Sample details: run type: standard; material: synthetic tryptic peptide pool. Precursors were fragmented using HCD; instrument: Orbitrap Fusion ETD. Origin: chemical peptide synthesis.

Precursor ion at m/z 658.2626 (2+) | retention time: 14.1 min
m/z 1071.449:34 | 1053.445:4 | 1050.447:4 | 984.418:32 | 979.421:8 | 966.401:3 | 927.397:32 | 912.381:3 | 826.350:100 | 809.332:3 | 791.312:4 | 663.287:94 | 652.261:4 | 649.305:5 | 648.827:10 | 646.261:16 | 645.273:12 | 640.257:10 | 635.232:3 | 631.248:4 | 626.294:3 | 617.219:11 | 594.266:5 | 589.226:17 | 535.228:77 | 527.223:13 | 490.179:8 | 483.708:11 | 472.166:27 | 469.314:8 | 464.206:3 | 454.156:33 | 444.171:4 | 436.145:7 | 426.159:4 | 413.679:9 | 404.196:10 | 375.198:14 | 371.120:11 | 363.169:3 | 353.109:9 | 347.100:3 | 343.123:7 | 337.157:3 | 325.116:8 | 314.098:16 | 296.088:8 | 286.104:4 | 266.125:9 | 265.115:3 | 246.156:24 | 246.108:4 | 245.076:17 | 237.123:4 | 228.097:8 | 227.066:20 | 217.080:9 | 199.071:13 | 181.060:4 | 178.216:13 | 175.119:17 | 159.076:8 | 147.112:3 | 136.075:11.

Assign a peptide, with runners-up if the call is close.
EDSGTYQC(cam)EAR
Conf.: 99%

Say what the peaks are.
y6+ 826.350; y5+ 663.287; y4+ 535.228; y9+ 1071.449; y7+ 927.397; y8+ 984.418; b5-H2O+ 472.166; y2+ 246.156; b2-H2O+ 227.066; y1+ 175.119; b2+ 245.076; y5-NH3+ 646.261; b3-H2O+ 314.098; y3+ 375.198; y9-H2O++ 527.223; y5-H2O+ 645.273; immonium Y 136.075; b4-H2O+ 371.120; y8-H2O++ 483.708; a2+ 217.080; y6++ 413.679; b5+ 490.179; internal SGT-H2O 228.097; internal GT 159.076; y9-H2O+ 1053.445; internal SGT 246.108; internal TY-CO 237.123; y8-H2O+ 966.401; y7++ 464.206; b6-H2O+ 635.232; internal TY 265.115

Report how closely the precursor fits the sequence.
A theoretical m/z of 658.2646 puts the error at -3.0 ppm.